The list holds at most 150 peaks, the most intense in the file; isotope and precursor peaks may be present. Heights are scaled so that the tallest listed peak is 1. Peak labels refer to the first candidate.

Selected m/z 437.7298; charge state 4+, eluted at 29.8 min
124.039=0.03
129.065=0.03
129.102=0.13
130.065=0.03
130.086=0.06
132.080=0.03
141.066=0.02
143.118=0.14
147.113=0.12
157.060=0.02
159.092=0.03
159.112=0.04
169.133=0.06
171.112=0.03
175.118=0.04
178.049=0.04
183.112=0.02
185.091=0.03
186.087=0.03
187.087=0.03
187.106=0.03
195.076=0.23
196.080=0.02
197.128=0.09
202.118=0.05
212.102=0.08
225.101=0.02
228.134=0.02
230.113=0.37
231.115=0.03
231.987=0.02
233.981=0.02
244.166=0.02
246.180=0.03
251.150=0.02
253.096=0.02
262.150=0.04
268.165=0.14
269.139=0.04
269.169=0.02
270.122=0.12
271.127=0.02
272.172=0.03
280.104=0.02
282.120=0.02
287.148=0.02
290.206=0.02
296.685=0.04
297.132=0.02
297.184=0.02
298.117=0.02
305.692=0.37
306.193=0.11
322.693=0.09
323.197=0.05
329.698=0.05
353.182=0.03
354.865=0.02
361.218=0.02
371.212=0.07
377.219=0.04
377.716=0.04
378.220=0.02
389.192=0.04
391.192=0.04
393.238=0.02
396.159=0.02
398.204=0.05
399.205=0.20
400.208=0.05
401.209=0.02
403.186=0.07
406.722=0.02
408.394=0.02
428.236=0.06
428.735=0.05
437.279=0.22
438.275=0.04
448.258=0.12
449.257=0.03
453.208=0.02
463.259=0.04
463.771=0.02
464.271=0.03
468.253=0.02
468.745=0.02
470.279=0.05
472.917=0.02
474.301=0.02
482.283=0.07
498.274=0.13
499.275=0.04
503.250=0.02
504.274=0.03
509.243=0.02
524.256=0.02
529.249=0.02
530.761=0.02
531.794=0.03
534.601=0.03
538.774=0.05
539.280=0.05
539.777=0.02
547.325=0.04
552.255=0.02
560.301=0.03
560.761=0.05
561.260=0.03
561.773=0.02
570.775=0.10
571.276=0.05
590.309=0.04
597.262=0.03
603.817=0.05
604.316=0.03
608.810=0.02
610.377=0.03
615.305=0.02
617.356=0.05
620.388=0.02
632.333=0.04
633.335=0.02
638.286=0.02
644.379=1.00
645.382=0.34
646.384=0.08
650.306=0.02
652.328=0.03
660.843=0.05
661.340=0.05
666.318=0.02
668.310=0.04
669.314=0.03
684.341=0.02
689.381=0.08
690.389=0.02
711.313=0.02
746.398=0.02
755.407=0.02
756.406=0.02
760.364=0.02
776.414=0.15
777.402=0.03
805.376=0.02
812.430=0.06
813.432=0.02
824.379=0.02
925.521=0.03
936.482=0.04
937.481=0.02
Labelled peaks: y1 at 147.113; y5 at 610.377; y5++ at 305.692; y7 at 812.430; y7++ at 406.722; y8 at 925.521; y8++ at 463.259; y9++ at 531.794; y9+++ at 354.865; y10++ at 560.301; y11++ at 603.817; y12++ at 660.843; b3 at 428.236; b8 at 936.482; b8++ at 468.745; b14+++ at 534.601; y1-H2O at 129.102; y1-NH3 at 130.086; y7-NH3++ at 398.204; y12-NH3++ at 652.328; b2-H2O at 297.132; b2-NH3 at 298.117; b4-H2O at 524.256; b6-H2O at 668.310; b7-H2O at 805.376; b7-H2O++ at 403.186; b9-H2O++ at 503.250; b10-H2O++ at 560.761; a2 at 287.148; internal SGH at 282.120; internal VRH at 393.238; internal HISD at 453.208; internal VRHA at 464.271; immonium W at 159.092; y5++ M+1 at 306.193; b10-H2O++ M+1 at 561.260; y11++ M+1 at 604.316; y12++ M+1 at 661.340; b6-H2O M+1 at 669.314; y7 M+1 at 813.432; b8 M+1 at 937.481
Ranked matches: {"QWLNSGHISDVRHAK": "99%"}
Modified residues: none
Theoretical neutral mass: 1746.8914 Da
Precursor mass error: -0.7 ppm
Cleavages seen: 8 of 14
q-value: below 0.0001
Protein match: Protein phosphatase 1 regulatory subunit 12A (Ppp1r12a, Q9DBR7)
Measured neutral mass: 1746.890 Da
Order taken from the database: Q1-L3, S9-D10, V11-A14

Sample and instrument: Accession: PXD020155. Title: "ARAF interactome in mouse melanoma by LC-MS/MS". Sample origin: Mus musculus. The sample: strain: NRAS-mutated mouse melanoma cells; material: cultured melanoma cells; medium: HAM F-12 with 10% fetal bovine serum; extract: anti-ARAF immunoprecipitation, on-bead tryptic digest. For digestion, trypsin was used. Instrument and fragmentation method: Q Exactive HF-X, HCD.